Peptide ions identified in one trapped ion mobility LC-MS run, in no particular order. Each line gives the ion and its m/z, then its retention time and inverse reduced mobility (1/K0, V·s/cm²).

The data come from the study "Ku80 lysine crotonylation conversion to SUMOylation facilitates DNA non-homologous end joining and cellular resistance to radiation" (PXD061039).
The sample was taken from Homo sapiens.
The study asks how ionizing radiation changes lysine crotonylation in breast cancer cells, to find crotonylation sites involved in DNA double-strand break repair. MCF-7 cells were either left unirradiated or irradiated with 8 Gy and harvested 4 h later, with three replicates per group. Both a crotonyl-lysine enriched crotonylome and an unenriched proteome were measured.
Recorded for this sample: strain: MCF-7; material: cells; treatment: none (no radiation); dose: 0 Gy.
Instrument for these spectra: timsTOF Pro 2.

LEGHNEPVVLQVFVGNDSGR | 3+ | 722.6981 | 53.3 min | 0.902
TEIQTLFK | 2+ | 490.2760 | 33.8 min | 0.847
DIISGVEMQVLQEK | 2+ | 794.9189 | 67.6 min | 1.065
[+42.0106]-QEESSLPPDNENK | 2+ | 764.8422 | 33.0 min | 1.041
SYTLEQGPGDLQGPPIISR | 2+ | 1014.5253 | 52.0 min | 1.193
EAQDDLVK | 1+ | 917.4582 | 6.9 min | 1.198
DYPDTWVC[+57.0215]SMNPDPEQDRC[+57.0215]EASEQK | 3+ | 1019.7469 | 43.8 min | 1.007
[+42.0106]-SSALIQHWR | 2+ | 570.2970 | 34.7 min | 0.895
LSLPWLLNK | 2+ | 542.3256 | 68.6 min | 0.859
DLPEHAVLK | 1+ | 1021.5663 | 15.0 min | 0.913
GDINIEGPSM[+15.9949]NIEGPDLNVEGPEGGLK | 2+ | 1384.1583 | 57.6 min | 1.341
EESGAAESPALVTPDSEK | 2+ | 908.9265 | 21.3 min | 1.103
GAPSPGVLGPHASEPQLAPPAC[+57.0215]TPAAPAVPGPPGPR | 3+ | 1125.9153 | 50.0 min | 1.100
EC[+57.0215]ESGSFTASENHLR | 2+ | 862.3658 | 10.4 min | 1.123
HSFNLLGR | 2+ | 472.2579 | 19.3 min | 0.840
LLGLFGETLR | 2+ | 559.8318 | 62.1 min | 0.904
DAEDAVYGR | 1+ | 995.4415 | 9.6 min | 1.118
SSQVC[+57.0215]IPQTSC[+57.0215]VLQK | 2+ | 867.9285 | 32.2 min | 1.090
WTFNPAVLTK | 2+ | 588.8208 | 52.8 min | 0.900
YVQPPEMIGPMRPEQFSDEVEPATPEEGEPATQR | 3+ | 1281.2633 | 56.6 min | 1.120
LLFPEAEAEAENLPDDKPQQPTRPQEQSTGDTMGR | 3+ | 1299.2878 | 44.4 min | 1.188
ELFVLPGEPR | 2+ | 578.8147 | 51.4 min | 0.898
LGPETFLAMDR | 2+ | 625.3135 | 53.1 min | 0.927
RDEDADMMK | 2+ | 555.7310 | 1.2 min | 0.879
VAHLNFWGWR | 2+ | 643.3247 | 47.3 min | 0.938
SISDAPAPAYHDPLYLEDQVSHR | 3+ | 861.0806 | 41.3 min | 1.031
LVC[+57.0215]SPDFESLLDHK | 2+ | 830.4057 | 52.1 min | 1.123
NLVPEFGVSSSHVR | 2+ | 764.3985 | 31.4 min | 1.106
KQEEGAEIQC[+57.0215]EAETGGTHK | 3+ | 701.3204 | 6.3 min | 0.944
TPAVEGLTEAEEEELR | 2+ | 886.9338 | 44.2 min | 1.092
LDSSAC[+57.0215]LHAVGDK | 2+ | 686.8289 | 10.7 min | 0.985
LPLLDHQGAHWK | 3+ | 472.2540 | 23.6 min | 0.789
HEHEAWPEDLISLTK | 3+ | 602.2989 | 49.1 min | 0.839
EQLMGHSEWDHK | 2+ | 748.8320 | 9.1 min | 1.018
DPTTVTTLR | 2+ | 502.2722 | 15.5 min | 0.847
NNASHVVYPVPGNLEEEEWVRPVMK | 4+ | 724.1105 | 53.6 min | 0.978
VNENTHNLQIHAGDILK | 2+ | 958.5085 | 25.7 min | 1.194
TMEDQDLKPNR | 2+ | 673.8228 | 6.7 min | 0.974
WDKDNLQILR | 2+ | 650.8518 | 32.1 min | 0.977
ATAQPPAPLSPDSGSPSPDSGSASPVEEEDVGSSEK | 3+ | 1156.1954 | 37.2 min | 1.089
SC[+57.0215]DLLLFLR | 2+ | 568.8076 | 69.4 min | 0.917
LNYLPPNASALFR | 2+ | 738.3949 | 60.6 min | 1.016
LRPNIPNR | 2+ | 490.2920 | 6.9 min | 0.836
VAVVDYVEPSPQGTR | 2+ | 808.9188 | 32.8 min | 1.048
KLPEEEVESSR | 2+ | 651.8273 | 7.5 min | 0.956
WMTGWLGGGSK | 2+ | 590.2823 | 45.2 min | 0.898
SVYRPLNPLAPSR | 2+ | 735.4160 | 25.6 min | 1.027
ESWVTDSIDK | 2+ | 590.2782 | 28.5 min | 0.912
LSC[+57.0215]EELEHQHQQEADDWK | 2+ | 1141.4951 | 16.7 min | 1.216
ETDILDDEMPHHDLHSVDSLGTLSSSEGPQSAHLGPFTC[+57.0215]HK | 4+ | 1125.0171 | 51.9 min | 1.176